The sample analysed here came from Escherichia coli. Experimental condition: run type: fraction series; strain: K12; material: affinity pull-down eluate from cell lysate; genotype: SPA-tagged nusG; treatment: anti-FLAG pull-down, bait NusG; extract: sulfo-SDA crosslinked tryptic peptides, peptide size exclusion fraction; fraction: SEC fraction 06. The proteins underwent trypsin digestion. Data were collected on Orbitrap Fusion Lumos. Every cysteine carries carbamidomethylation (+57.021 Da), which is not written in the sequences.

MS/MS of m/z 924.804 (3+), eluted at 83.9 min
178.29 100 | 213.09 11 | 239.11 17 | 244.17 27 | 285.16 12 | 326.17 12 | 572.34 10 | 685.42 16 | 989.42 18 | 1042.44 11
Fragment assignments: 244.17 = y2 +PK, 572.34 = y5 +SQL, 685.42 = y6 +L, 285.16 = b3 +GVQ, 326.17 = internal-PDI
Proposed peptide: GVQVCICDISMPDISGLELLSQLPK 0.60
Precursor neutral mass: 2771.390 Da